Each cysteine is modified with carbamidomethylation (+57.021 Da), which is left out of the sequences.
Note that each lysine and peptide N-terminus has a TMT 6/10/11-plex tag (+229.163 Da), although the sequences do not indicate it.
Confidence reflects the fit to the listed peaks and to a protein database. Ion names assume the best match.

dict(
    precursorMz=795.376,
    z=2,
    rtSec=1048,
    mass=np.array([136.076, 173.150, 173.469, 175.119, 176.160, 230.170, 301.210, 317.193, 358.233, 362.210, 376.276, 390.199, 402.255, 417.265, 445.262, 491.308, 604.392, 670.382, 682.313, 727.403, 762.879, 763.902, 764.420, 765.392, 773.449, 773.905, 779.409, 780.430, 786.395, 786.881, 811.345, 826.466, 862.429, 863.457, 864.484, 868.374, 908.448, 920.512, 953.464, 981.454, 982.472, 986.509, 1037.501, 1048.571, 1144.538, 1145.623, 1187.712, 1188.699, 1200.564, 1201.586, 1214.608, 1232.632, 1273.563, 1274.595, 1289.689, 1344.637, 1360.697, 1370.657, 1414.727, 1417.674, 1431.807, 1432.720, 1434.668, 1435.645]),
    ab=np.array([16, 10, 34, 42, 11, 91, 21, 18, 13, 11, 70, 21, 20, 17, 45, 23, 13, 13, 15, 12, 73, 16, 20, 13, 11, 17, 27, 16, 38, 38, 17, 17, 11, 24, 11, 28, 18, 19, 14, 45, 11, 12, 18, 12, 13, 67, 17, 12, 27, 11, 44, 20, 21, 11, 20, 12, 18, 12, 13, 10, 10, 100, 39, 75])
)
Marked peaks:
y1 +R	175.119
y3 +AA	317.193
y7	779.409
y8 +E	908.448
y9 +E	1037.501
y10 +Y	1200.564
b1 +C	390.199
b3 +YE	682.313
b4 +E	811.345
b5 +G	868.374
b6 +L	981.454
b7 +Y	1144.538
b8 +E	1273.563
a1	362.210
a6	953.464
imm. Y	136.076
intact tag	230.170
Likeliest peptide: CYEEGLYEAAR, 0.99
Mods: only the fixed ones
Calculated mass: 1588.7394 Da
Matched intensity: 28%
Cleavages seen: 9 of 10
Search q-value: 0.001
Neutral mass: 1588.737 Da
Residues whose order the peaks leave open: none

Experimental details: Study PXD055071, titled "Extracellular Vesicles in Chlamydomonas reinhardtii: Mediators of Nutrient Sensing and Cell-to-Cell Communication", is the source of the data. Sample species: Chlamydomonas reinhardtii. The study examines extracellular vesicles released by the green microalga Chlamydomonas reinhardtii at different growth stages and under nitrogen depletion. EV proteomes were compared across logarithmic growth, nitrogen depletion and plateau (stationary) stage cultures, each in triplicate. Recorded for this sample: material: extracellular vesicles from culture medium. Cleavage enzyme: trypsin. Fragmentation: HCD; instrument: Orbitrap Fusion.